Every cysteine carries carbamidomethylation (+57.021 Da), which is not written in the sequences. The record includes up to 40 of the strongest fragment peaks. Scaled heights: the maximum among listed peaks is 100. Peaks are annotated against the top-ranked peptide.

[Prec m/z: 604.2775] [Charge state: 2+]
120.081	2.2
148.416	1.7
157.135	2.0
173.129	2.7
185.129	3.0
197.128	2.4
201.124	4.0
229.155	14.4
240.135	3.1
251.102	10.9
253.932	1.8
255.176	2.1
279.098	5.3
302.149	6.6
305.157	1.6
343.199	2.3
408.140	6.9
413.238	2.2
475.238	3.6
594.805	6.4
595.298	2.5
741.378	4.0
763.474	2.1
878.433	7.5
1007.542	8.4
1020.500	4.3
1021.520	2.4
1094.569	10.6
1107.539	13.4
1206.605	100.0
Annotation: 229.155 is y2; 343.199 is y3; 279.098 is b2; 408.140 is b3; 251.102 is a2
Proposed peptide: DYEIESQNPL
Probability correct: 65%

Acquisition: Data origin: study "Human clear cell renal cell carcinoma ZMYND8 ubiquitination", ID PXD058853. The specimen is from Homo sapiens. Conditions of this sample: strain: HEK293T; material: cell lysate immunoprecipitate; genotype: overexpression of tagged ZMYND8, ubiquitin and SPOP. Digestion of the proteins employed trypsin. Instrument = LTQ Orbitrap Elite. Where isotope peaks gave a fragment's charge, it was converted to its singly charged m/z.